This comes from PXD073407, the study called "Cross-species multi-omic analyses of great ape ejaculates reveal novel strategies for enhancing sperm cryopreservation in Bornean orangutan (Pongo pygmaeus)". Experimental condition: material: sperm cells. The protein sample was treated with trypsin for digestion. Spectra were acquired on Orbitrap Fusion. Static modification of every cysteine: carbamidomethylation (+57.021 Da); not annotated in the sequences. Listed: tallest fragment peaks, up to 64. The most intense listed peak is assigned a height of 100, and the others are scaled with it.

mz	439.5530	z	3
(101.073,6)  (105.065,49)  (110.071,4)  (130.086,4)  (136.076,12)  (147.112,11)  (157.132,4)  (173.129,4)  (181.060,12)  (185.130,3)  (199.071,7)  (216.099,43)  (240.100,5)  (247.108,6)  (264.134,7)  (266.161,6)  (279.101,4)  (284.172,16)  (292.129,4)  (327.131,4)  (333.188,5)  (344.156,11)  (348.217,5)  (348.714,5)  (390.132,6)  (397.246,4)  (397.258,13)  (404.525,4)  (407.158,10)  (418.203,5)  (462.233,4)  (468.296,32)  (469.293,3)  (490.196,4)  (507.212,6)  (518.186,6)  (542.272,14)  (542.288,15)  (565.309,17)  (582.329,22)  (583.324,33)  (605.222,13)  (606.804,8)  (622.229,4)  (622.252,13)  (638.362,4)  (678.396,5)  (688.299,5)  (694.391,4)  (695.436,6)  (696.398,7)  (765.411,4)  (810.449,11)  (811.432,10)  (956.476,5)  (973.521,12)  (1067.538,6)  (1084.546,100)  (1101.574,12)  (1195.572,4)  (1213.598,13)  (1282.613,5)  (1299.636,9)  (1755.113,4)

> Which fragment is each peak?
147.112 y1+ | 284.172 y2+ | 397.258 y3+ | 468.296 y4+ | 582.329 y5+ | 348.217 y6++ | 810.449 y7+ | 973.521 y8+ | 1101.574 y9+ | 216.099 b2+ | 344.156 b3+ | 507.212 b4+ | 622.252 b5+ | 130.086 y1-NH3+ | 266.161 y2-H2O+ | 565.309 y5-NH3+ | 678.396 y6-NH3+ | 956.476 y8-NH3+ | 1084.546 y9-NH3+ | 542.288 y9-H2O++ | 606.804 y10-NH3++ | 199.071 b2-NH3+ | 327.131 b3-NH3+ | 490.196 b4-NH3+ | 605.222 b5-NH3+ | 157.132 int(AL-CO) | 185.130 int(AL) | 264.134 int(QY-CO) | 279.101 int(YD) | 292.129 int(QY) | 407.158 int(QYD) | 101.073 imm Q | 110.071 imm H | 136.076 imm Y

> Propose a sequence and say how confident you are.
SQQYDLNALHK [near certain, 99%]

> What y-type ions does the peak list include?
y1, y2, y3, y4, y5, y6, y7, y8 and y9.